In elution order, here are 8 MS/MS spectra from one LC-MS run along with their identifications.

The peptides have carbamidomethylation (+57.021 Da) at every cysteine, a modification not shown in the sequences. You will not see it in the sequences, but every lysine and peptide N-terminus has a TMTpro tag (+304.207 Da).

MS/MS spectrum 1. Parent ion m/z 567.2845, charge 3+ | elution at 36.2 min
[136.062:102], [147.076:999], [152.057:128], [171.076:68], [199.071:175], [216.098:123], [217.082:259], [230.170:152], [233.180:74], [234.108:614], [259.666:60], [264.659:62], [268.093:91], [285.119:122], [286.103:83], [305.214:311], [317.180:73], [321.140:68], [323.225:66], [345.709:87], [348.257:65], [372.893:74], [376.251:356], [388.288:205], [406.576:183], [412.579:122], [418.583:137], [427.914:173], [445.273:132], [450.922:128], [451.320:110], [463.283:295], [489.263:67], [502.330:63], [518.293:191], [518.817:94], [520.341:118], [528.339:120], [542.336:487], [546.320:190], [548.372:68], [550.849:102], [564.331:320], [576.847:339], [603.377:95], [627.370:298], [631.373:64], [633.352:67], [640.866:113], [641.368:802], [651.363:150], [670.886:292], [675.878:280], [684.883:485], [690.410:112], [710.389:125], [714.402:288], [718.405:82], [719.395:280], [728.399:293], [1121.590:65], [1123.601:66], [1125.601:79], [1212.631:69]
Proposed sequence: ASTSKS[Phospho]ESSQ
Certainty: 98%
Peaks accounted for: y1 at 147.08; y2-H2O at 216.10; y2-NH3 at 217.08; y2 at 234.11; tag ion at 305.21; y3 at 321.14; a1 at 348.26; b1 at 376.25; b2-H2O at 445.27; b2 at 463.28; SK-H2O internal at 502.33; SK internal at 520.34; b5++ at 542.34; b3-H2O at 546.32; b3 at 564.33; b6-H3PO4++ at 576.85; b4-H2O at 633.35; b7-H3PO4++ at 641.37; b4 at 651.36; b8-H3PO4++ at 684.88; b9-H3PO4++ at 728.40

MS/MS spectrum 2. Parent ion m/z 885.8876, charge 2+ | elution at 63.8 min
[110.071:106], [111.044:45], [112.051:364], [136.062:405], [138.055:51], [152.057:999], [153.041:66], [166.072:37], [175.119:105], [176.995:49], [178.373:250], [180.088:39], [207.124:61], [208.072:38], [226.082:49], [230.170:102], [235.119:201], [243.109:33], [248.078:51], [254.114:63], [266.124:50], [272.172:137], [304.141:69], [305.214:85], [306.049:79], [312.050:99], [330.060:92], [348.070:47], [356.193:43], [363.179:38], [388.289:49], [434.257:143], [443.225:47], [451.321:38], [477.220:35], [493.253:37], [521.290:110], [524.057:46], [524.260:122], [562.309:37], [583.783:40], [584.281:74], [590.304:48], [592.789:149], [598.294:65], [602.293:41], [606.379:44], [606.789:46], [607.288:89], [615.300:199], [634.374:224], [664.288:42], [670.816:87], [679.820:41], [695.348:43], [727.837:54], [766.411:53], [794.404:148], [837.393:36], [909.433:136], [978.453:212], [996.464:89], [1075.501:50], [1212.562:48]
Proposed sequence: ESLCDS[Phospho]PHQNLS
Certainty: 99%
Peaks accounted for: imm H at 110.07; tag ion at 305.21; QNL internal at 356.19; PHQ internal at 363.18; b1 at 434.26; y4-H2O at 443.23; PHQN internal at 477.22; HQNL internal at 493.25; b2 at 521.29; PHQNL internal at 590.30; y5 at 598.29; a3 at 606.38; b8-H3PO4++ at 606.79; b3 at 634.37; b9-H3PO4++ at 670.82; y6 at 695.35; b10-H3PO4++ at 727.84; a4 at 766.41; b4 at 794.40; b5 at 909.43; b6-H3PO4 at 978.45; b7-H3PO4 at 1075.50; b8-H3PO4 at 1212.56

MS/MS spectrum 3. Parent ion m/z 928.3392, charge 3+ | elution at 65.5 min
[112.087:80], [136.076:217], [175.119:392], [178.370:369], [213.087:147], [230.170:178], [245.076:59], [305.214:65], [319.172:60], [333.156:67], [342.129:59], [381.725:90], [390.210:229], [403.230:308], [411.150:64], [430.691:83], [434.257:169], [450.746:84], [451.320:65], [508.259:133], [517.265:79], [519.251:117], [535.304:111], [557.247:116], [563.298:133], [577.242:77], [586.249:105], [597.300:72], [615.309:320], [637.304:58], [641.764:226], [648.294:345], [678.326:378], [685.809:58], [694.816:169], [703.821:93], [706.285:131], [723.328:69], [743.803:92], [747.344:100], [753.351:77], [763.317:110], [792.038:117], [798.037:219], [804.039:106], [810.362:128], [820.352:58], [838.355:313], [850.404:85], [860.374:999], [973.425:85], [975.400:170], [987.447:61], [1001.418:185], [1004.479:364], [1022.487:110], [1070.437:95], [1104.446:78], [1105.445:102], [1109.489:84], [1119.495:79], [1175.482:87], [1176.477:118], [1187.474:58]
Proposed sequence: EEDCYS[Phospho]ET[Phospho]EAEDPDEEAGSR via the M+1 peak
Certainty: 98%
Peaks accounted for: imm R-NH3 at 112.09; imm Y at 136.08; y1 at 175.12; DP internal at 213.09; ED internal at 245.08; tag ion at 305.21; y3 at 319.17; EDP internal at 342.13; y4 at 390.21; y8++ at 430.69; b1 at 434.26; y5 at 519.25; a2 at 535.30; b2 at 563.30; y6 at 648.29; b3 at 678.33; y7 at 763.32; a4 at 810.36; b4-H2O at 820.35; b4 at 838.36; y8 at 860.37; a5 at 973.43; y9 at 975.40; b5 at 1001.42; b6-H3PO4 at 1070.44; y10 at 1104.45; y10 isotope at 1105.45; y11 at 1175.48; y11 isotope at 1176.48

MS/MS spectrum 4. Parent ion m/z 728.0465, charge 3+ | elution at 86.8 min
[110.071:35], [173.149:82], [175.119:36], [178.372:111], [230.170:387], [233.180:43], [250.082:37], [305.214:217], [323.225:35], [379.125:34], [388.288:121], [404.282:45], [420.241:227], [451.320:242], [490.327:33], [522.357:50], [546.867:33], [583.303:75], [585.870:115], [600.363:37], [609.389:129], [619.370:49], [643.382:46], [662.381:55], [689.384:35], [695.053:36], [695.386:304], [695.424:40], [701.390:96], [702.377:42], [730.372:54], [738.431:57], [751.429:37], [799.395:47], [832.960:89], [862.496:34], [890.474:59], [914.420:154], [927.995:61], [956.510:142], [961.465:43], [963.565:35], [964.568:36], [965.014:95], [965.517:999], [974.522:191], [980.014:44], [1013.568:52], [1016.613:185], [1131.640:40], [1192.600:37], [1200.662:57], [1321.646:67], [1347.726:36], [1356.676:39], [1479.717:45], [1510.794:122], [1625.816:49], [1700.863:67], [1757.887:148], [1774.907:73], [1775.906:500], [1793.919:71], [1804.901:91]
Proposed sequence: DYFS[Phospho]DKESAK
Certainty: 99%
Peaks accounted for: tag ion at 305.21; b1 at 420.24; y1 at 451.32; y2 at 522.36; b2 at 583.30; y5++ at 585.87; y3 at 609.39; y6++ at 643.38; p-H3PO4+++ at 695.39; a3 at 702.38; b3 at 730.37; y4 at 738.43; y8-H3PO4++ at 751.43; b4-H3PO4 at 799.40; y9-H3PO4++ at 832.96; b5-H3PO4 at 914.42

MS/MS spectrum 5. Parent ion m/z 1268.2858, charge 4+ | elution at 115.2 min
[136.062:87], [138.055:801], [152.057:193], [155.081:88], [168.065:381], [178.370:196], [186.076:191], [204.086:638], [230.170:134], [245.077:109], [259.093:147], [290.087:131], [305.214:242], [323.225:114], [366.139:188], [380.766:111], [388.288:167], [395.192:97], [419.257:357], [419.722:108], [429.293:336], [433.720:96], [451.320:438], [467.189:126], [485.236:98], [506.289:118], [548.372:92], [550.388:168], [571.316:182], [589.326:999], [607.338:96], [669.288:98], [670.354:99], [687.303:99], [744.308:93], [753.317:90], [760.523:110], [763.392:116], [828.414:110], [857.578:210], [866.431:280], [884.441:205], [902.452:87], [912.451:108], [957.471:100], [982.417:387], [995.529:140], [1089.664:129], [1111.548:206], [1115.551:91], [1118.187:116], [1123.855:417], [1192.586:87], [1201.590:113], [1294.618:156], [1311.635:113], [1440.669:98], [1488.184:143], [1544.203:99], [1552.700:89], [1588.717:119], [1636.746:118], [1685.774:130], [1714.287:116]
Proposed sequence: NST[Phospho]PS[Phospho]EPDS[Phospho]GQGPPAEEEEGEEEAAKEEAEAQGVRDHESL
Certainty: 85%
Peaks accounted for: tag ion at 305.21; PPAE internal at 395.19; b1 at 419.26; y4 at 485.24; b2 at 506.29; b3-H3PO4 at 589.33; b3-H2O at 669.29; b3 at 687.30; y8 at 912.45; b6-H3PO4 at 982.42; y10 at 1111.55; y28+++ at 1123.86; y19-H2O++ at 1192.59; y19++ at 1201.59; y21++ at 1294.62; y12 at 1311.64; y13 at 1440.67; y24++ at 1488.18; y25-NH3++ at 1544.20; y25++ at 1552.70; y27++ at 1636.75

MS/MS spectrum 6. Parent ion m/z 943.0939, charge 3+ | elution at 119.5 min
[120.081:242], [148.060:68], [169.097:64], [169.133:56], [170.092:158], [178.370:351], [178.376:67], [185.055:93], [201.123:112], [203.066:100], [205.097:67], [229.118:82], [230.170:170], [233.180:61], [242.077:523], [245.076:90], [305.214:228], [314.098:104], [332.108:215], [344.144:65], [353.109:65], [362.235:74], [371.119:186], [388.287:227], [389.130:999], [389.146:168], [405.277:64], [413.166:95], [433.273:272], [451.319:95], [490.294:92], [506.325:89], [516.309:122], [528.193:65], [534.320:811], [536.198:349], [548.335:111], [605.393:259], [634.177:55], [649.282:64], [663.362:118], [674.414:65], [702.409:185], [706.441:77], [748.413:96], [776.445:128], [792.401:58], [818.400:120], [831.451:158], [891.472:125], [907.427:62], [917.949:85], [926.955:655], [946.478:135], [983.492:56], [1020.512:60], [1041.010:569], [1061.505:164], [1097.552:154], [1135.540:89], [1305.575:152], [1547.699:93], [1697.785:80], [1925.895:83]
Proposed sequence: GATPAEDDEDKDIDLFGS[Phospho]DE
Certainty: 99%
Peaks accounted for: imm F at 120.08; y1 at 148.06; PA internal at 169.10; DI-CO internal at 201.12; FG internal at 205.10; DI internal at 229.12; y2-H2O at 245.08; tag ion at 305.21; y3-H3PO4 at 332.11; DID internal at 344.14; b1 at 362.24; y4-H3PO4 at 389.13; a2 at 405.28; PAED internal at 413.17; b2 at 433.27; a3 at 506.33; b3-H2O at 516.31; PAEDD internal at 528.19; b3 at 534.32; y5-H3PO4 at 536.20; DK internal at 548.34; y5 at 634.18; y6-H3PO4 at 649.28; DKD internal at 663.36; a5 at 674.41; b5 at 702.41; DKDI internal at 776.45; DEDK internal at 792.40; b6 at 831.45; b12-H2O++ at 917.95; b12++ at 926.96; b7 at 946.48; b13++ at 983.49; b14++ at 1041.01; b8 at 1061.51; b15++ at 1097.55; b10 at 1305.58

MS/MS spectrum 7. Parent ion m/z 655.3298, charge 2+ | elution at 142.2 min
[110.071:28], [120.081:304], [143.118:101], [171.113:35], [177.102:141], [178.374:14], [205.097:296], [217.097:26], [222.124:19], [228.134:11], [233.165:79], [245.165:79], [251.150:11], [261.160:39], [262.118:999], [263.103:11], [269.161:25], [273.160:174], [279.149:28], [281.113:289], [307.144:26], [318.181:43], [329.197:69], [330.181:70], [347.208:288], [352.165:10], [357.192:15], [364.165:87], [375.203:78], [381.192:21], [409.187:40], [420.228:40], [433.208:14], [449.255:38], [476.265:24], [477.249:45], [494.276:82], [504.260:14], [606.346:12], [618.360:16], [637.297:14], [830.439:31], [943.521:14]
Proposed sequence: IS[Phospho]MPDLHL
Certainty: 90%
Peaks accounted for: imm H at 110.07; y2-H2O at 251.15; y2 at 269.16; p-H3PO4++ at 606.35; b3-H3PO4 at 618.36; b5-H3PO4 at 830.44; b6-H3PO4 at 943.52

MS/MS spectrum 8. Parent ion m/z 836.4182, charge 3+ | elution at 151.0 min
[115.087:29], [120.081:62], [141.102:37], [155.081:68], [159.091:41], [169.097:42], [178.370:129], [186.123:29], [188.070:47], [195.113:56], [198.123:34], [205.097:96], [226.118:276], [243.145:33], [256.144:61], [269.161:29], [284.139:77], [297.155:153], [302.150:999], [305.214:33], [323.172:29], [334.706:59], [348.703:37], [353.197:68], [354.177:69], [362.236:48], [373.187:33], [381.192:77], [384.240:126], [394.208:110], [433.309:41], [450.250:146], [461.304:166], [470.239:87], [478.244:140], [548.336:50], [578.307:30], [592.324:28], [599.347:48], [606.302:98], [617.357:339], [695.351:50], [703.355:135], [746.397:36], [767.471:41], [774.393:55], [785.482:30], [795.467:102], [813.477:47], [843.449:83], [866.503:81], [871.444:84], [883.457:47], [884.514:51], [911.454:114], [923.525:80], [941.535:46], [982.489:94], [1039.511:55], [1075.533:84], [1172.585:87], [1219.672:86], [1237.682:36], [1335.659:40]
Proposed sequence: GVSS[Phospho]PVAGPAQPPPWPQPAPW
Certainty: 99%
Peaks accounted for: PA-CO internal at 141.10; GP internal at 155.08; imm W at 159.09; PA internal at 169.10; PP internal at 195.11; QP-CO internal at 198.12; y1 at 205.10; QP internal at 226.12; y2-H2O at 284.14; PAQ internal at 297.16; y2 at 302.15; tag ion at 305.21; QPP internal at 323.17; GPAQ internal at 354.18; b1 at 362.24; y3 at 373.19; PPW internal at 381.19; PAQP internal at 394.21; a2 at 433.31; b2 at 461.30; y4 at 470.24; PPPW internal at 478.24; b3 at 548.34; PPWPQ internal at 606.30; b4-H3PO4 at 617.36; y6 at 695.35; PPPWPQ internal at 703.36; b6-H3PO4 at 813.48; a6 at 883.46; b7-H3PO4 at 884.51; b6 at 911.45; b8-H3PO4 at 941.54; b7 at 982.49; b8 at 1039.51; y9 at 1075.53; y10 at 1172.59; b11-H3PO4 at 1237.68; b11 at 1335.66

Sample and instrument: The sample derives from Mus musculus. Mouse pancreas tissue from a KRAS G12D PanIN model was analysed to study the role of BCKDK and BCKDH complex loss in pancreatic neoplasia. Phosphopeptides were enriched and quantified with TMT 16-plex labelling. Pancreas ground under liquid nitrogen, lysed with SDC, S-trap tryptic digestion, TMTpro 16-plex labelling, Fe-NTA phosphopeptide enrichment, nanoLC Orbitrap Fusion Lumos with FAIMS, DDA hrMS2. Conditions of this sample: material: pancreas tissue; extract: phosphopeptide enrichment (Fe-NTA). Enzyme: trypsin. Data were collected with HCD fragmentation on Orbitrap Fusion Lumos.